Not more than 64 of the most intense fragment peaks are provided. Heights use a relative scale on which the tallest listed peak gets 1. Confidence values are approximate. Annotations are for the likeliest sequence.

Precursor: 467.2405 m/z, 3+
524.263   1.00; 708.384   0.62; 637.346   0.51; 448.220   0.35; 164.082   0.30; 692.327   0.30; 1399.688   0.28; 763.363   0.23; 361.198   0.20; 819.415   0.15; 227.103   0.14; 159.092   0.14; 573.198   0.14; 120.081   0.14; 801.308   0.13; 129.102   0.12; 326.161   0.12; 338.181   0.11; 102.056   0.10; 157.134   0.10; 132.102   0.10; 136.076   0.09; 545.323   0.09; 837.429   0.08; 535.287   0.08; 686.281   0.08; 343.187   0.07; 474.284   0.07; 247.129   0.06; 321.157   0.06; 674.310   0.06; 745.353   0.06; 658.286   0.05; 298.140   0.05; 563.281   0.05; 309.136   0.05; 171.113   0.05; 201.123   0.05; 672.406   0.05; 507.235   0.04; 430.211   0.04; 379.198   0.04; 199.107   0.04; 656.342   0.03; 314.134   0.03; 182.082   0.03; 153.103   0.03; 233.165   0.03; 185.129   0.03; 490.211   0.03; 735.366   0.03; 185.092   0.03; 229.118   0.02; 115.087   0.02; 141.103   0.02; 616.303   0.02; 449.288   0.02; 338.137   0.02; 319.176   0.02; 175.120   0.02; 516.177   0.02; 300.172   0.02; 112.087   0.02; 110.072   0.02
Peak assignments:
102.056 → E immonium
112.087 → R-NH3 immonium
136.076 → Y immonium
157.134 → internal AL-CO
159.092 → W immonium
182.082 → y1
185.092 → internal SP
185.129 → internal AL
199.107 → b2-NH3
227.103 → internal PE
298.140 → internal PEA
300.172 → internal LW
314.134 → internal SPE
319.176 → y4²⁺
321.157 → y2-NH3
338.137 → internal SYS
338.181 → y2
343.187 → internal WR
379.198 → b3
430.211 → b8-NH3²⁺
448.220 → b4-H2O
507.235 → y3-NH3
524.263 → y3
535.287 → a5
563.281 → b5
637.346 → y4
674.310 → b6-H2O
692.327 → b6
708.384 → y5
735.366 → a7
745.353 → b7-H2O
763.363 → b7
819.415 → y6-H2O
837.429 → y6
Peptide: KSYSPEALWRY [99%]
Modified residues: none
Elemental formula: C66H94N16O18
Cleavages seen: 7 of 10
Protein match: Spatacsin (SPG11, Q96JI7)
Location: 876-886
Neutral mass: 1398.700 Da
Order taken from the database: K1-Y3, S4-P5

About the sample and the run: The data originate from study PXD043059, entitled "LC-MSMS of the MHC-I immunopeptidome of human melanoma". Taxon: Homo sapiens. Sample details: extract: MHC class I immunoprecipitated peptides. Measurement was carried out with no protease digestion. Note that the instrument was orbitrap.